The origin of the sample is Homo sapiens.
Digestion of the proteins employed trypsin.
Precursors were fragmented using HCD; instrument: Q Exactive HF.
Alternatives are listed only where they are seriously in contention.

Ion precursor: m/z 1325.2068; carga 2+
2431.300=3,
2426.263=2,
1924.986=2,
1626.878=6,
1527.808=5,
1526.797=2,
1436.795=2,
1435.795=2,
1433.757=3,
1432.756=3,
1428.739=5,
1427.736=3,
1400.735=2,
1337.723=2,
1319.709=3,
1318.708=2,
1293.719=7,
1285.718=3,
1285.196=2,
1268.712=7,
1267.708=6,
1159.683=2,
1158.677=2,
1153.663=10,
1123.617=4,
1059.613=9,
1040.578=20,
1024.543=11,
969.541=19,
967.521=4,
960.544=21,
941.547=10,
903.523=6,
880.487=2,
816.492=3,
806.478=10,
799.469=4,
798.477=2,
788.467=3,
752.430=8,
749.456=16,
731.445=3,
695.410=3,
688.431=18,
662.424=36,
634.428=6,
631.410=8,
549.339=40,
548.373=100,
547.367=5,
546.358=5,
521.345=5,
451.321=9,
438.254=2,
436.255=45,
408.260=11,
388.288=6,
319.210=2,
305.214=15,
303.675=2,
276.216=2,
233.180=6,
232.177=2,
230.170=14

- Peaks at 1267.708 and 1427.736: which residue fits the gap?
  The separation is 160.028, consistent with cysteine (C) with carbamidomethylation at residue mass 160.031.

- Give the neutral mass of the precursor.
  Subtract 1.00728 from the m/z and multiply the result by 2: 2648.399 Da.

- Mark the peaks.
  451.321 -> y1 +K[+304.2071], 548.373 -> y2 +P, 695.410 -> y3 +M[+15.9949], 752.430 -> y4 +G, 880.487 -> y5 +Q, 967.521 -> y6 +S, 1024.543 -> y7 +G, 1123.617 -> y8 +V, 436.255 -> b1 +[+304.2071]-M, 549.339 -> b2 +L, 662.424 -> b3 +I, 749.456 -> b4 +S, 806.478 -> b5 +G, 969.541 -> b6 +Y, 1040.578 -> b7 +A, 1153.663 -> b8 +L, 1267.708 -> b9 +N, 1427.736 -> b10 +C[+57.0215], 1526.797 -> b11 +V, 631.410 -> y3-CH4SO, 688.431 -> y4-CH4SO, 816.492 -> y5-CH4SO, 903.523 -> y6-CH4SO, 960.544 -> y7-CH4SO, 1059.613 -> y8-CH4SO, 1158.677 -> y9-CH4SO, 1318.708 -> y10-CH4SO, 1432.756 -> y11-CH4SO, 731.445 -> b4-H2O, 788.467 -> b5-H2O, 408.260 -> a1, 521.345 -> a2, 634.428 -> a3, 941.547 -> a6, 305.214 -> cleaved tag, 1159.683 -> y9-CH4SO M+1, 1268.712 -> b9 M+1, 1319.709 -> y10-CH4SO M+1, 1428.739 -> b10 M+1, 1433.757 -> y11-CH4SO M+1

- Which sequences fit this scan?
  [+304.2071]-MLISGYALNC[+57.0215]VVGSQGM[+15.9949]PK[+304.2071] - almost certain